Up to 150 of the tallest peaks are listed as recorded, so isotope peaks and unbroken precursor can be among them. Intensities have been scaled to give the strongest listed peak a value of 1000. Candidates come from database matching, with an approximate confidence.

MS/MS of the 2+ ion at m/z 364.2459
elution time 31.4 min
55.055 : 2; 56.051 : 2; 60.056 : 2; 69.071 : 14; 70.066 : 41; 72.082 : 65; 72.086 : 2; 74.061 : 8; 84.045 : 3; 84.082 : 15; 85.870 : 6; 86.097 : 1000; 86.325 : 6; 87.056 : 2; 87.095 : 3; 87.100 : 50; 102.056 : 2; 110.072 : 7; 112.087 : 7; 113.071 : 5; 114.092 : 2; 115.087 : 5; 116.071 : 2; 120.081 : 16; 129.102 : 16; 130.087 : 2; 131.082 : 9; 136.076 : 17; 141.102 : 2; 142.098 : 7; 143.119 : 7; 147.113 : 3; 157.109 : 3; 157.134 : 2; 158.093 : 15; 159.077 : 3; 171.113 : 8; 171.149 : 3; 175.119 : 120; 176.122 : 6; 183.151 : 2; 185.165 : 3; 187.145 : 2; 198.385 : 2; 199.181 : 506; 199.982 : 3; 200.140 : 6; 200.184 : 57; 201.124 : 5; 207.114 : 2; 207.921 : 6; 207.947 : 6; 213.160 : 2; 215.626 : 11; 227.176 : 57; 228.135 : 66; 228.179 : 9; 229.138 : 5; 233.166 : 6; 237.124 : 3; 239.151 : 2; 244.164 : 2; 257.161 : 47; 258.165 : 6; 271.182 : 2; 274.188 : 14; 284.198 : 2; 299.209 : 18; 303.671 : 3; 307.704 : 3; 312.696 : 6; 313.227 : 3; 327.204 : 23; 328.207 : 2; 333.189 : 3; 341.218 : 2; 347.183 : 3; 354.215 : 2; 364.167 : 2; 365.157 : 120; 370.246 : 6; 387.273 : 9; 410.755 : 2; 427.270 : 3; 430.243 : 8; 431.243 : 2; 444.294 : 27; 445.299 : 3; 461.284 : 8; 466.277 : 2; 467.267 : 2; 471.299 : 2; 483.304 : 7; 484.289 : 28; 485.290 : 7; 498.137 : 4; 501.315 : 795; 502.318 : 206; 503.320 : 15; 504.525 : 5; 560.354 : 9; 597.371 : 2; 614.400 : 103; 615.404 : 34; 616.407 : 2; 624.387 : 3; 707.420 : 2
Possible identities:
#1 LIGGLVR, 99%
Elemental formula: C33H62N10O8
Theoretical neutral mass: 726.4752 Da
Intensity explained: 86%
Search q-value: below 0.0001
Precursor neutral mass: 726.477 Da
Residues the ladder does not order: none
Fragment annotation:
- 72.082: Imm-V
- 86.097: Imm-L/I
- 112.087: Imm-R-NH3
- 143.119: internal IG-CO
- 157.109: y1-H2O
- 158.093: y1-NH3
- 171.113: internal IG
- 175.119: y1
- 176.122: y1 M+1
- 185.165: internal LV-CO
- 199.181: a2
- 200.184: a2 M+1
- 213.160: internal LV
- 227.176: b2
- 228.135: internal IGG
- 228.179: b2 M+1
- 229.138: internal IGG M+1
- 257.161: y2-NH3
- 258.165: y2-NH3 M+1
- 274.188: y2
- 284.198: b3
- 307.704: y6++
- 313.227: a4
- 327.204: internal GGLV
- 328.207: internal GGLV M+1
- 341.218: b4
- 370.246: y3-NH3
- 387.273: y3
- 427.270: y4-NH3
- 444.294: y4
- 445.299: y4 M+1
- 484.289: y5-NH3
- 485.290: y5-NH3 M+1
- 501.315: y5
- 502.318: y5 M+1
- 503.320: y5 M+2
- 597.371: y6-NH3
- 614.400: y6
- 615.404: y6 M+1
- 616.407: y6 M+2

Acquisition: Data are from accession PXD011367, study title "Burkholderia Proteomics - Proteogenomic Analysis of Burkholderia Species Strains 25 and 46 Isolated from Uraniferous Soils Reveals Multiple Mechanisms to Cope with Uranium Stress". Sample species: Burkholderia sp. H5.7(2011). Conditions of this sample: strain: SRS-46; genome: SAMN08567954; material: cells; treatment: untreated (no uranium); dose: 0 µM uranium; time: 1 day; medium: 4 M medium with 0.04% yeast extract. The digest was prepared with trypsin. MS used: Q Exactive.